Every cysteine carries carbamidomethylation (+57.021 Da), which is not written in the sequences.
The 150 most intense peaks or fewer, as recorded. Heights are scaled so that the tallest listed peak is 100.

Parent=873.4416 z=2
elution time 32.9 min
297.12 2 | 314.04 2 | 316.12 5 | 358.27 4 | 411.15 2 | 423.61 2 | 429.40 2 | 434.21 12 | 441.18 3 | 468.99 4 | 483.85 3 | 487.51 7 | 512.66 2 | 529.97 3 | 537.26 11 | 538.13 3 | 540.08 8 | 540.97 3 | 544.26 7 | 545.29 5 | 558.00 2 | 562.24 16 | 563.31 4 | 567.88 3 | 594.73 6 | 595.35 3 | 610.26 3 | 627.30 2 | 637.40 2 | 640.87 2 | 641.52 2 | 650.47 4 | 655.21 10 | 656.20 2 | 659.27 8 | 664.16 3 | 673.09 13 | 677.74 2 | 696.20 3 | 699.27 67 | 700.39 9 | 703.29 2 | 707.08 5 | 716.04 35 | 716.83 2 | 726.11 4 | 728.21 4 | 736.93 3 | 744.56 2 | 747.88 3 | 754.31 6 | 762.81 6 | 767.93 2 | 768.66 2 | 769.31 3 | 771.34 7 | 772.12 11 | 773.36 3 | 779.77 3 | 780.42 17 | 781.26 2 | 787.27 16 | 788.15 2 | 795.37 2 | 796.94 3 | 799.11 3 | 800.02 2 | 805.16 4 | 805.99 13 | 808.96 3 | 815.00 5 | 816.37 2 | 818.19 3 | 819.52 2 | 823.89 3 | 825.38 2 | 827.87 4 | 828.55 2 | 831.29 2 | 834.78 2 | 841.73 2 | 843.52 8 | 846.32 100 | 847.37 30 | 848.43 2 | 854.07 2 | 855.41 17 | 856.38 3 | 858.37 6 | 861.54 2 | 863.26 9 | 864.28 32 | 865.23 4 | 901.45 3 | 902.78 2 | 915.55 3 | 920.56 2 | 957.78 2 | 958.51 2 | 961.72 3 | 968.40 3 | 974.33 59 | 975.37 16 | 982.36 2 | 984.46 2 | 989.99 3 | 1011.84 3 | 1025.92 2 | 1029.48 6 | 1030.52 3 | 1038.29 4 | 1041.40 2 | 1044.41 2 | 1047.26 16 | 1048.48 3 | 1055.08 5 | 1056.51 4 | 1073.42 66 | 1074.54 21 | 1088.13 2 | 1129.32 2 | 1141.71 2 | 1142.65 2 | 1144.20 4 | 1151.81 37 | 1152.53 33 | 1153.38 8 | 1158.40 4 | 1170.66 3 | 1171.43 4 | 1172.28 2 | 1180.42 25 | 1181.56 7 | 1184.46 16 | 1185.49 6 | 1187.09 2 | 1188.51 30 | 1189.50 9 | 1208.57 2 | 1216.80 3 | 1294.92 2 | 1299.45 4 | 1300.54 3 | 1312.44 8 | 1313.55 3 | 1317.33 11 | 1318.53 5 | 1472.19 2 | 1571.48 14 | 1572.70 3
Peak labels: 846.32 y6, 699.27 y5, 1073.42 y8, 974.33 y7, 716.04 y11^2, 864.28 prec-18^2, 847.37 y6 13C, 1188.51 y9, 1074.54 y8 13C, 780.42 y12^2, 1047.26 b9, 562.24 y4, 1184.46 b10, 975.37 y7 13C, 1571.48 b13, 673.09 b6, 434.21 y3, 537.26 y8^2, 1317.33 y10, 772.12 b7, 655.21 b6-18, 700.39 y5 13C, 1189.50 y9 13C, 540.08 b5-18, 1312.44 b11, 1029.48 b9-18, 1185.49 b10 13C, 754.31 b7-18, 1318.53 y10 13C, 316.12 b3, 1171.43 y9-17, 1299.45 y10-18, 563.31 y4 13C, 1313.55 b11 13C, 540.97 b5-18 13C, 411.15 b4-18, 656.20 b6-18 13C, 1172.28 y9-17 13C
Top hit: SVELEDVKFHQCVR (secure, 99%)
Mods: only the fixed ones
Elemental formula: C75H120N22O24S
Precursor mass error: +6.9 ppm
Matched intensity: 59%
Backbone bonds with an ion: 11 of 13
Stretches of unproven order: S1-V2, C12-V13

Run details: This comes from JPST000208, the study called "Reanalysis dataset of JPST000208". Sample organism: Homo sapiens. Sample details: material: cultured cells; health: colorectal cancer; mixed cell lines: SW480 (non-metastatic) and SW620 (metastatic). Enzyme used for proteolysis: trypsin. The mass spectrometer used for acquisition was LTQ Orbitrap Velos. Fragments were measured at unit resolution, so match them within 0.5 m/z.